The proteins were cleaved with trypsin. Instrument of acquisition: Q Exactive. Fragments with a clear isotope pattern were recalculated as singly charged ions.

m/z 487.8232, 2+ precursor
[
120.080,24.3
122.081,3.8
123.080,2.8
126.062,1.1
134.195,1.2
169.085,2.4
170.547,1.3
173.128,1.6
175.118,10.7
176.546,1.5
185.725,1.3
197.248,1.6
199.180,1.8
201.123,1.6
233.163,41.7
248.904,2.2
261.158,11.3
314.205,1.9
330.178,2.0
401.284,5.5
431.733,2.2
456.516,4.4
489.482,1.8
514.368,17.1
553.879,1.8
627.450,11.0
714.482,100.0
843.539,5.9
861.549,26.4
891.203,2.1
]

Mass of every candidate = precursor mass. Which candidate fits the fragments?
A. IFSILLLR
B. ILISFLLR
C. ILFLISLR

Chosen: A (IFSILLLR).

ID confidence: 0.98
Fragment assignments:
120.080,imm F
173.128,int SI-CO
175.118,y1
201.123,int SI
233.163,a2
261.158,b2
314.205,int SIL
330.178,b3-H2O
401.284,y3
514.368,y4
627.450,y5
714.482,y6
843.539,y7-H2O
861.549,y7